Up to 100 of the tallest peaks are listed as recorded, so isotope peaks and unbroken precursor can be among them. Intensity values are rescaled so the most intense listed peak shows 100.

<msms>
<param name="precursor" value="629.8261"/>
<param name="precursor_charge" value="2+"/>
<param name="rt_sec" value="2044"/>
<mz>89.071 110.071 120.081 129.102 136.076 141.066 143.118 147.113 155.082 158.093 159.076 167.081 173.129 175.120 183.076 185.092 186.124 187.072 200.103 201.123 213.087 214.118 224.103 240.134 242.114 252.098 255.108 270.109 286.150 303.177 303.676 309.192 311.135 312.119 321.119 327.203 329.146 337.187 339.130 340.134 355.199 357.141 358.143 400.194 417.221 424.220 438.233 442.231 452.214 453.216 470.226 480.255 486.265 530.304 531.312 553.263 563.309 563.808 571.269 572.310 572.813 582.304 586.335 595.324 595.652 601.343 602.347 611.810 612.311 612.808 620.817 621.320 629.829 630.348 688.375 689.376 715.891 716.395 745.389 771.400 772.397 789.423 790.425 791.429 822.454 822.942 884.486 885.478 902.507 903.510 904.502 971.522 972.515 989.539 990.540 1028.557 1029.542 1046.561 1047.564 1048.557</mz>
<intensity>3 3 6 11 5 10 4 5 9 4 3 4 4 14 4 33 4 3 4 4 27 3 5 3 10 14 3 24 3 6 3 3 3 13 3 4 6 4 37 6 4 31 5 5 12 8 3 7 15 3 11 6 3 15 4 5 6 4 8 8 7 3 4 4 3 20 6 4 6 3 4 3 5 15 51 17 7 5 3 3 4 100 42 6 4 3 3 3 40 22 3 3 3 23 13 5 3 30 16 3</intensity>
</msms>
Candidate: DPGSLTSALNQR - 99%
Mods: none
Elemental formula: C51H87N17O20
Calculated mass: 1257.6313 Da
Intensity explained: 79%
Bonds covered: 11 of 11
Precursor neutral mass: 1257.638 Da
Explained peaks:
- 141.066: internal-SA-H2O
- 155.082: internal-PG
- 158.093: y1-NH3
- 159.076: internal-SA
- 173.129: internal-SL-CO
- 175.120: y1
- 185.092: a2
- 201.123: internal-SL
- 213.087: b2
- 242.114: a3
- 252.098: b3-H2O
- 270.109: b3
- 286.150: y2-NH3
- 303.177: y2
- 329.146: a4
- 339.130: b4-H2O
- 340.134: b4-H2O isotope
- 355.199: internal-PGSL
- 357.141: b4
- 358.143: b4 isotope
- 400.194: y3-NH3
- 417.221: y3
- 442.231: a5
- 452.214: b5-H2O
- 453.216: b5-H2O isotope
- 470.226: b5
- 486.265: y9-H2O++
- 530.304: y4
- 531.312: y4 isotope
- 553.263: b6-H2O
- 563.309: y11-H2O++
- 563.808: y11-H2O++ isotope
- 571.269: b6
- 572.310: y11++
- 572.813: y11++ isotope
- 601.343: y5
- 602.347: y5 isotope
- 620.817: parent-H2O++
- 621.320: parent-H2O++ isotope
- 688.375: y6
- 689.376: y6 isotope
- 772.397: y7-NH3
- 789.423: y7
- 790.425: y7 isotope
- 791.429: y7 2nd isotope
- 885.478: y8-NH3
- 902.507: y8
- 903.510: y8 isotope
- 971.522: y9-H2O
- 989.539: y9
- 990.540: y9 isotope
- 1028.557: y10-H2O
- 1029.542: y10-NH3
- 1046.561: y10
- 1047.564: y10 isotope

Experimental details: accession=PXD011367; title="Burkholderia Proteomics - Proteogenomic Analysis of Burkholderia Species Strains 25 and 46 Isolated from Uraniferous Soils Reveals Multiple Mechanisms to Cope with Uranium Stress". The sample derives from Burkholderia sp. H5.7(2011). Experimental condition: strain: SRS-46; genome: SAMN08567954; material: cells; treatment: uranyl nitrate; dose: 1000 µM uranium; time: 1 day; medium: 4 M medium with 0.04% yeast extract. Digestion protease: trypsin. Data were collected on Q Exactive.